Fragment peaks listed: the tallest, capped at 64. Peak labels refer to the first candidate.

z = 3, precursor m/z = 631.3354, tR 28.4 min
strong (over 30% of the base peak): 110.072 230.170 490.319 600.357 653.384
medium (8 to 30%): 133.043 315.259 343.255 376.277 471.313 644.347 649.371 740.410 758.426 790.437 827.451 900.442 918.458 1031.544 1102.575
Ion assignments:
110.072	immonium H
133.043	immonium C(cam)
230.170	intact tag
315.259	a1
343.255	b1
376.277	y1
471.313	b3
490.319	y2
600.357	b4
653.384	y3
740.410	b6-H2O
758.426	b6
790.437	y4
900.442	b7-H2O
918.458	b7
1031.544	b8
1102.575	b9
Candidate peptides:
- (tmt)-IAGEASC(cam)LAHYNK(tmt), very likely
Modifications: a TMT 6/10/11-plex tag on the N-terminus, carbamidomethylation on C7 and a TMT 6/10/11-plex tag on K13
Chemical formula: C77[13C]8H136N20[15N]2O24S
Matched intensity: 94%
Backbone bonds with an ion: 10 of 12
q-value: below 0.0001
Measured neutral mass: 1890.984 Da
Stretches of unproven order: A2-G3, A5-S6

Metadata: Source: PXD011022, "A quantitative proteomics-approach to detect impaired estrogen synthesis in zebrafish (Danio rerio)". Sample organism: Danio rerio. Zebrafish were exposed for 21 days to the aromatase inhibitor fadrozole at 0, 0.1, 1 and 10 µg/L in a fish short-term reproduction assay to link aromatase inhibition with reproductive effects. Liver and gonad proteomes of each sex were quantified by TMT-6plex, with the dose groups and replicates pooled into one multiplexed run per tissue. Conditions of this sample: material: testis; time: 21 days exposure. Proteolysis was carried out with trypsin. These spectra were measured on Q Exactive.